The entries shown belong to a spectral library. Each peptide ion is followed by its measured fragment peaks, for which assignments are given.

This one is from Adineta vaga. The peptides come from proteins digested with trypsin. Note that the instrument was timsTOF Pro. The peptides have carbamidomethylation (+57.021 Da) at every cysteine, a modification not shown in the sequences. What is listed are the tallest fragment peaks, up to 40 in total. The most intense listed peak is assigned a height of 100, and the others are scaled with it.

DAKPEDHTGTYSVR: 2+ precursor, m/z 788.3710
m/z:1575.742 intensity:100 ion:prec
m/z:1261.582 intensity:18 ion:y11
m/z:1557.727 intensity:7
m/z:3932.809 intensity:6
m/z:1389.680 intensity:5 ion:y12
m/z:920.454 intensity:4 ion:y8
m/z:1460.717 intensity:4 ion:y13
m/z:656.289 intensity:3 ion:b6
m/z:783.404 intensity:2 ion:y7
m/z:682.350 intensity:2 ion:y6
m/z:5000.000 intensity:2
m/z:1508.734 intensity:2
m/z:1574.814 intensity:2
m/z:737.361 intensity:1
m/z:541.265 intensity:1 ion:b5
m/z:1035.486 intensity:1 ion:y9
m/z:793.349 intensity:1 ion:b7
Confidence: 99%

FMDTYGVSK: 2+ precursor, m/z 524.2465
m/z:676.382 intensity:100
m/z:577.315 intensity:91
m/z:769.372 intensity:90 ion:y7
m/z:900.415 intensity:36 ion:y8
m/z:761.378 intensity:35
m/z:904.495 intensity:34
m/z:789.467 intensity:33
m/z:549.319 intensity:30
m/z:654.346 intensity:26 ion:y6
m/z:648.390 intensity:26
m/z:437.168 intensity:17 ion:int(DTYG)
m/z:553.298 intensity:17 ion:y5
m/z:631.329 intensity:13
m/z:375.224 intensity:13
m/z:391.234 intensity:13
m/z:262.138 intensity:12
m/z:839.387 intensity:12
m/z:724.364 intensity:12
m/z:860.445 intensity:11
m/z:751.360 intensity:10 ion:y7-H2O
m/z:390.235 intensity:10 ion:y4
m/z:894.472 intensity:10
m/z:823.435 intensity:10
m/z:251.122 intensity:9 ion:a2
m/z:234.146 intensity:8 ion:y2
m/z:731.412 intensity:8
m/z:508.239 intensity:8
m/z:761.471 intensity:8
m/z:547.322 intensity:8
m/z:623.268 intensity:7
m/z:474.291 intensity:7
m/z:676.360 intensity:7
m/z:585.348 intensity:6
m/z:292.201 intensity:6
m/z:873.454 intensity:6
m/z:1046.526 intensity:6
m/z:320.197 intensity:6
m/z:357.214 intensity:6
m/z:536.236 intensity:6
m/z:5000.000 intensity:6
Confidence: 99%

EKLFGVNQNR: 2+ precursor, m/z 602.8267
m/z:834.422 intensity:100 ion:y7
m/z:1204.647 intensity:84 ion:prec
m/z:687.353 intensity:73 ion:y6
m/z:947.506 intensity:54 ion:y8
m/z:1186.631 intensity:32
m/z:371.230 intensity:17 ion:b3
m/z:593.822 intensity:16 ion:prec-H2O++
m/z:531.262 intensity:16 ion:y4
m/z:630.332 intensity:13 ion:y5
m/z:1075.605 intensity:12 ion:y9
m/z:817.396 intensity:12 ion:y7-NH3
m/z:1204.571 intensity:11
m/z:353.219 intensity:8 ion:b3-H2O
m/z:732.376 intensity:8
m/z:1168.603 intensity:8
m/z:335.210 intensity:7
m/z:848.410 intensity:7
m/z:240.134 intensity:7 ion:b2-H2O
m/z:833.436 intensity:7
m/z:258.145 intensity:6 ion:b2
m/z:1187.528 intensity:6
m/z:1116.397 intensity:5
m/z:550.200 intensity:5
m/z:946.473 intensity:5
m/z:500.286 intensity:5 ion:b4-H2O
m/z:1534.754 intensity:5
m/z:914.436 intensity:5
m/z:670.328 intensity:5 ion:y6-NH3
m/z:847.410 intensity:4
m/z:687.331 intensity:4
m/z:1143.412 intensity:4
m/z:675.826 intensity:4
m/z:385.219 intensity:4
m/z:964.413 intensity:3
m/z:646.393 intensity:3
m/z:733.356 intensity:3
m/z:593.293 intensity:3
m/z:371.245 intensity:3
m/z:518.297 intensity:3 ion:b4
m/z:556.772 intensity:3
Confidence: 99%